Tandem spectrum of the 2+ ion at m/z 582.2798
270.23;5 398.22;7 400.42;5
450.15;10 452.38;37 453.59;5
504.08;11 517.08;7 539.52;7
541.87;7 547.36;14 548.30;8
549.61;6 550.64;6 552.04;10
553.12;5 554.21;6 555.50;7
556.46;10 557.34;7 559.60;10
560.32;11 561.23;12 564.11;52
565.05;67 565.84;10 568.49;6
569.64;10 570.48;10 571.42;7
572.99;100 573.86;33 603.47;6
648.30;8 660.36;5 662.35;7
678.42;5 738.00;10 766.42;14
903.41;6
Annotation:
mz,ion
398.22,b3+
452.38,y8++
504.08,y5+
561.23,b4+
572.99,precursor-H2O++
603.47,y6+
660.36,b5+
766.42,y7+
903.41,y8+
Peptide call: MEHYVGTAQK, probability 0.99
PTMs: none | Molecular formula: C50H78N14O16S | Theoretical neutral mass: 1162.5441 Da | Error: +0.8 ppm | Cleavages seen: 4 of 9 | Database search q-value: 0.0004 | Neutral mass: 1162.545 Da | Order not fixed by the main ion series: M1-E2, G6-K10

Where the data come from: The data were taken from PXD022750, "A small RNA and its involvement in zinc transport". Taxonomy: Haloferax volcanii. The study characterises the small RNA s479 of the halophilic archaeon Haloferax volcanii by comparing a s479 deletion strain with the wild type. Triplicate cultures of each strain were split into cytosolic and membrane fractions, and each fraction was analysed by label-free GeLC-MS/MS to find proteins under s479 control. Cells lysed by sonication; cytosolic and membrane fractions separated by ultracentrifugation; 20 µg protein by 1D SDS-PAGE, 10 gel slices, in-gel trypsin digestion; C18 nano-LC (EASY-nLC II), 86 min gradient, LTQ Orbitrap Velos Pro, label-free. Conditions of this sample: strain: H66; genotype: wild type; material: cells; extract: cytosolic fraction; medium: Hv-Ca medium with uracil; time: exponential phase (OD650 0.6-0.74). Proteins were subjected to digestion with trypsin. Instrument used: LTQ Orbitrap Velos. Fragmentation used: CID. Fragment tolerance: 0.5 m/z.